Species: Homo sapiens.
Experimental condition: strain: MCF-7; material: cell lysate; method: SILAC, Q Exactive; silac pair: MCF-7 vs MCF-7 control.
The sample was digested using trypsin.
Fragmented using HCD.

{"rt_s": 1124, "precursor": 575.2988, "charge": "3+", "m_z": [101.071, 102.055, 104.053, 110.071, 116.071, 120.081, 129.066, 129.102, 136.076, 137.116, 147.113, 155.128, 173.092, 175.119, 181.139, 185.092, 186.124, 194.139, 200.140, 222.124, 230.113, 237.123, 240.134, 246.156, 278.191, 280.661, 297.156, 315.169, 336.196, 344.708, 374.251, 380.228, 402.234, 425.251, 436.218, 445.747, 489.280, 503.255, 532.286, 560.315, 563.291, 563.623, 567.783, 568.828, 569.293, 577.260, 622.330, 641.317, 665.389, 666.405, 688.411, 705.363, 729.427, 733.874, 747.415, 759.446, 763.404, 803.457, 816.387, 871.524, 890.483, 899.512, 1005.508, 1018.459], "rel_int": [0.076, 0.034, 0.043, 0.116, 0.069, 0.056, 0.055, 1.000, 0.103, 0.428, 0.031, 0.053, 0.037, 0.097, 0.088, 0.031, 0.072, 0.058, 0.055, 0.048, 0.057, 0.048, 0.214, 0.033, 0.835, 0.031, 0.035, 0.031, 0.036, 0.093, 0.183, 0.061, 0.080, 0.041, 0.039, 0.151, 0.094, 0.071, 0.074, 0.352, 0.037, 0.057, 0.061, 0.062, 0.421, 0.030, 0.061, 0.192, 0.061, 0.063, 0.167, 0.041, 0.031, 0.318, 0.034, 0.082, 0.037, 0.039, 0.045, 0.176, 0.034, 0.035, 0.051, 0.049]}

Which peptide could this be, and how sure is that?
EKGKFEDMAKADKAR (0.99)

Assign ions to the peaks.
a1	102.055
imm. M	104.053
imm. F	120.081
y1	175.119
int. KG	186.124
int. AK	200.140
b2-H2O	240.134
y2	246.156
y5^2	280.661
b3-H2O	297.156
b3	315.169
y6-NH3^2	336.196
y6^2	344.708
y3	374.251
y7^2	380.228
b4-H2O	425.251
y8^2	445.747
y4	489.280
y9^2	503.255
y14^3	532.286
y5	560.315
y10^2	567.783
parent-H2O^3	569.293
y11^2	641.317
y6	688.411
y12^2	705.363
y13^2	733.874
y7	759.446
b7-H2O	816.387
y8	890.483
y9	1005.508
b9-H2O	1018.459